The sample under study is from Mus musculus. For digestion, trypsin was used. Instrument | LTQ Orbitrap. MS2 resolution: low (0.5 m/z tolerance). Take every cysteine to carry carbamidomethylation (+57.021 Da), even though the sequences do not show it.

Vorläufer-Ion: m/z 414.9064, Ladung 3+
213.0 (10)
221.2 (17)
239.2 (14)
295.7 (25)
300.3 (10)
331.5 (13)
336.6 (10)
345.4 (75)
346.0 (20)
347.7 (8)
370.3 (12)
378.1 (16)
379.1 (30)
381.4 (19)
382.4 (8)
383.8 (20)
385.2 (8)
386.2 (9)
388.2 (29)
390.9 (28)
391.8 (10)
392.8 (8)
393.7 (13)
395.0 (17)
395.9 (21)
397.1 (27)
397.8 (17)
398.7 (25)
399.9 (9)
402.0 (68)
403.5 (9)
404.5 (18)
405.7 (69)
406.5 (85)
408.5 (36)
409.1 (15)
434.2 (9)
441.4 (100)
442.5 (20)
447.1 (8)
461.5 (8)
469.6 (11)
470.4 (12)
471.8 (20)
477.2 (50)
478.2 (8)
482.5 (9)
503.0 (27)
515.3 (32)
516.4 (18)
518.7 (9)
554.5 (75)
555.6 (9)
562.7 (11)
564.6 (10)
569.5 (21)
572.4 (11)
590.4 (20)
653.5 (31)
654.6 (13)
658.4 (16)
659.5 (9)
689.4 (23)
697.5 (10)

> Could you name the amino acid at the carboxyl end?
R, arginine.

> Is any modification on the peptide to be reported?
Reportable modification: yes; a heavy SILAC label on R10.

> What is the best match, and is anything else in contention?
THTHIVIPYR(+6)
Assignment confidence: 98%
Other contenders: n/a

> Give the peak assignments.
239.2 b2; 295.7 b5 2+; 345.4 b6 2+; 383.8 y6 2+; 402.0 b7 2+; 441.4 y3; 442.5 y3 isotope; 477.2 b4; 478.2 b4 isotope; 503.0 y8 2+; 554.5 y4; 555.6 y4 isotope; 590.4 b5; 653.5 y5; 654.6 y5 isotope; 689.4 b6